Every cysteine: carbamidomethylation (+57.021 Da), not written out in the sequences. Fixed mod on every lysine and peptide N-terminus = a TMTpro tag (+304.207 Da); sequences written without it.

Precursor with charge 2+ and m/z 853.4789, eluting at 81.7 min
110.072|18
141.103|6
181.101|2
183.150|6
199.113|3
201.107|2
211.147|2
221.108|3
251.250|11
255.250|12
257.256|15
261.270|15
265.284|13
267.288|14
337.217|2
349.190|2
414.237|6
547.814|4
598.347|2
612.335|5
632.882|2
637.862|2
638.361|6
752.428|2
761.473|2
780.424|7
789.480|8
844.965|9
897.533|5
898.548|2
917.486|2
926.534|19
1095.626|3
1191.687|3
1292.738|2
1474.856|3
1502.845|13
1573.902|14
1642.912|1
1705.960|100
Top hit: ATLAQHPAPTPLAN
Assignment confidence: almost certain
Other candidates: nothing close
Modifications: only the fixed ones
Calculated monoisotopic mass: 1704.9484 Da
Mass error: -3.0 ppm
Backbone bonds with an ion: 7 of 13
From protein: MYG1 exonuclease isoform X1 (Myg1, G3HV49)
Annotation: H immonium (110.072); y4 (414.237); b8²⁺ (547.814); y6 (612.335); b10-H2O²⁺ (637.862); b10-NH3²⁺ (638.361); y8 (780.424); b5 (789.480); parent-NH3²⁺ (844.965); a6 (898.548); y9 (917.486); b6 (926.534); b9 (1191.687); b10 (1292.738); b12 (1502.845); b13 (1573.902); parent (1705.960)

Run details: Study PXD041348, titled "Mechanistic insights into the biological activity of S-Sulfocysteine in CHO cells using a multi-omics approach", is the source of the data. Taxonomy: Cricetulus griseus. Recorded for this sample: run type: fraction series; strain: CHO-K1 GS; material: cells; extract: tryptic peptides, high pH reversed-phase fraction; fraction: fraction 3. Proteins were subjected to digestion with trypsin. Mass spectrometer: timsTOF Pro.